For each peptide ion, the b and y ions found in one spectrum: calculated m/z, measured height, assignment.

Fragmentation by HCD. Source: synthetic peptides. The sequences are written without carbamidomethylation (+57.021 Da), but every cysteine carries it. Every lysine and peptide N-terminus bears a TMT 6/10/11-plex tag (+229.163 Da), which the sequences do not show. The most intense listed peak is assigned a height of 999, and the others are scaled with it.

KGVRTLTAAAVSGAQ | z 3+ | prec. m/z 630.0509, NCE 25
147.076 769 y1
218.114 230 y2
275.135 170 y3
362.167 290 y4
461.235 40 y5
532.273 10 y6
643.421 30 b8 2+
678.940 140 b9 2+
714.459 500 b10 2+
763.993 839 b11 2+
807.509 460 b12 2+
836.020 529 b13 2+
871.538 999 b14 2+

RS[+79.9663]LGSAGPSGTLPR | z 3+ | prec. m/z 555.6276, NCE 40
175.119 999 y1
193.639 360 b1 2+
272.172 420 y2
277.138 659 b2 2+
333.681 50 b3 2+
362.191 190 b4 2+
364.208 310 y7 2+
385.256 160 y3
386.271 220 b1
405.707 130 b5 2+
441.226 50 b6 2+
469.737 160 b7 2+
486.303 140 y4
543.325 559 y5
553.270 50 b2
630.357 869 y6
727.410 470 y7
784.431 539 y8
855.468 250 y9
942.500 150 y10
999.522 140 y11

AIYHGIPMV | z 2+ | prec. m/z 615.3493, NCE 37
249.127 270 y2
301.207 150 b1
346.180 490 y3
357.710 569 b4 2+
386.221 999 b5 2+
414.291 310 b2
442.763 130 b6 2+
491.290 20 b7 2+
577.355 539 b3
714.414 180 b4
771.435 619 b5
884.519 150 b6